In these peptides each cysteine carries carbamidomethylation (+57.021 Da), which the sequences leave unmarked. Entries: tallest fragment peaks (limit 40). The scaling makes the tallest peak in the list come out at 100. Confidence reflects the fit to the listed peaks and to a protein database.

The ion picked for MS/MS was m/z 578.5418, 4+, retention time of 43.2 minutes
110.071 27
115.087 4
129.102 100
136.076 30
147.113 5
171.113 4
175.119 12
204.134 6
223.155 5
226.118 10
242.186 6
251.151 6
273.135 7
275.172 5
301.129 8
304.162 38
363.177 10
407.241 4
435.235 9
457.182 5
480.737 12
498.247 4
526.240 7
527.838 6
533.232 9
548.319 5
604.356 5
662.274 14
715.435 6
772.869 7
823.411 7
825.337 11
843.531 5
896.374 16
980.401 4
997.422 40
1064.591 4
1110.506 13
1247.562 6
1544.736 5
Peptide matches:
  IKPQHYPSIHITAYENDER 99%
Chemical formula: C103H155N29O32
Explained intensity: 64%
Bonds covered: 12 of 18
Source protein: Prolyl endopeptidase-like (PREPL, Q4J6C6)
Position in protein: 629-647
Annotation: 175.119: y1 +R, 304.162: y2 +E, 533.232: y4 +ND, 662.274: y5 +E, 825.337: y6 +Y, 896.374: y7 +A, 997.422: y8 +T, 1110.506: y9 +I, 1247.562: y10 +H, 1544.736: y13 +PSI, 772.869: y13²⁺, 242.186: b2 +IK, 604.356: b5 +PQH, 1064.591: b9, 980.401: y8-NH3, 223.155: internal IH-CO, 226.118: internal PQ, 251.151: internal IH, 273.135: internal HY-CO, 301.129: internal HY, 363.177: internal PQH, 435.235: internal PSIH, 526.240: internal PQHY, 548.319: internal PSIHI, 110.071: imm H, 136.076: imm Y

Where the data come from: Sample species: Homo sapiens. The sample: clinical group: histologically normal; time: adult; material: frontal cortex; extract: basic reversed-phase peptide fractionation; method: basic reversed-phase fractionation, LTQ Orbitrap Elite; fraction: 10. Fragmentation by HCD.